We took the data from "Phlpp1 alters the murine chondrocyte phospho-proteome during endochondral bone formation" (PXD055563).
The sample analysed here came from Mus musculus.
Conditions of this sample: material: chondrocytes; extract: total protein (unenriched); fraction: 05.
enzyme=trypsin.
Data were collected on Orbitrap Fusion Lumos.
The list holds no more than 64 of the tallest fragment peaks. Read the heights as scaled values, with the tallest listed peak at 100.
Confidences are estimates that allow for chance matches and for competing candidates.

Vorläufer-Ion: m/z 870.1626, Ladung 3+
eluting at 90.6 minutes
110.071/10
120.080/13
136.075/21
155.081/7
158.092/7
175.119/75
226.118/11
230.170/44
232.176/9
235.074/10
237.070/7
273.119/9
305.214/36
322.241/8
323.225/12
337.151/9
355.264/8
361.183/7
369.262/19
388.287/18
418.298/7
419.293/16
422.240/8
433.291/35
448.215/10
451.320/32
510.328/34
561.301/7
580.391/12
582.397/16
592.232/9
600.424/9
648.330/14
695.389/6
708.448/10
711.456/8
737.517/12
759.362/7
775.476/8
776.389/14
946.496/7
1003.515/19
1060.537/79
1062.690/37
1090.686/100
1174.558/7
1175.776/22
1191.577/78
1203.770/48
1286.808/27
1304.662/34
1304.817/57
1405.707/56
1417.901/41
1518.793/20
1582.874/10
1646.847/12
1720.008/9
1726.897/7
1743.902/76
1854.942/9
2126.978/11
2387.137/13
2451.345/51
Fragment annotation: {"175.12": "y1 +R", "361.18": "y3 +AD", "448.22": "y4 +S", "561.30": "y5 +L", "648.33": "y6 +S", "776.39": "y7 +Q", "946.50": "y9 +GI", "1003.52": "y10 +G", "1060.54": "y11 +G", "1191.58": "y12 +M", "1304.66": "y13 +L", "1405.71": "y14 +T", "1518.79": "y15 +I", "1646.85": "y17 +GA", "1743.90": "y18 +P", "737.52": "b1 +(tmtpro)-K(tmtpro)", "369.26": "b1 2+", "433.29": "b2 2+ +Q", "510.33": "b4 2+ +PG", "1090.69": "b5 +A", "1203.77": "b6 +I", "1304.82": "b7 +T", "1417.90": "b8 +L", "1720.01": "b12", "158.09": "y1-NH3", "273.12": "y2-NH3", "759.36": "y7-NH3", "1174.56": "y12-NH3", "1854.94": "y19-NH3", "1286.81": "b7-H2O", "1062.69": "a5", "1175.78": "a6", "155.08": "internal-PG", "226.12": "internal-QP", "305.21": "whole tag"}
Proposed peptides:
1. (tmtpro)-K(tmtpro)QPGAITLMGGGIQSLSADR (prob. 99%)
Mods: a TMTpro tag on the N-terminus and a TMTpro tag on K1; Precursor error: -0.1 ppm; Backbone bonds with an ion: 18 of 19; Taxon: Mus musculus; Precursor neutral mass: 2607.466 Da; Residues whose order the peaks leave open: A18-D19